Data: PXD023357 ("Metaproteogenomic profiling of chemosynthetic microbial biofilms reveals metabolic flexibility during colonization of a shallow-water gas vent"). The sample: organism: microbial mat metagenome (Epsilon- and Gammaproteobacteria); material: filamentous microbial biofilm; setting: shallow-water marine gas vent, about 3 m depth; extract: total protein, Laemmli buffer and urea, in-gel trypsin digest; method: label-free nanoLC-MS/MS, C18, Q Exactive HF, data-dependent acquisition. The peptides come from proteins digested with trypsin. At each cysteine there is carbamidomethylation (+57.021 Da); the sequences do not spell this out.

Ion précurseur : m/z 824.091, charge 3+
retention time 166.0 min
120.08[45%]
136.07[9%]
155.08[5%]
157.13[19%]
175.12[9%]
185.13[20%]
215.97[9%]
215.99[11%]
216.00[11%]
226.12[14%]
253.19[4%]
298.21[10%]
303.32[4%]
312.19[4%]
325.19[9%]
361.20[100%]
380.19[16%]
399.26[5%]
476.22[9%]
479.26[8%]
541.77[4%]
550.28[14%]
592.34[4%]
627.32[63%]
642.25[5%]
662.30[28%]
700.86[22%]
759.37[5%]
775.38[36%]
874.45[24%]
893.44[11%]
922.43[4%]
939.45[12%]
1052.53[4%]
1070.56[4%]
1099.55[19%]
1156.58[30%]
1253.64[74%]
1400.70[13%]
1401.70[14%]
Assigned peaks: Imm-F (120.08) | internal PG (155.08) | a2 (157.13) | y1 (175.12) | b2 (185.13) | internal PQ (226.12) | b3 (298.21) | internal PTI (312.19) | internal PQV (325.19) | y2 (361.20) | internal PGPQ (380.19) | b4 (399.26) | y3 (476.22) | internal PGPQV (479.26) | y8-NH3^2 (541.77) | y8^2 (550.28) | internal PGPQVL (592.34) | y10^2 (627.32) | y4 (662.30) | y11^2 (700.86) | b7 (759.37) | y5 (775.38) | y6 (874.45) | b9-H2O (939.45) | b10-H2O (1052.53) | b10 (1070.56) | y8 (1099.55) | y9 (1156.58) | y10 (1253.64) | y11 (1400.70) | y11 iso1 (1401.70)
Hits:
  ALLTMDNPTIFPGPQVLWDWR (confidence 99%)
Modified residues: none
Molecular formula: C116H172N28O30S
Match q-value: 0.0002
Measured neutral mass: 2469.251 Da
Order not fixed by the main ion series: A1-L2, M5-N7, P8-I10, P14-Q15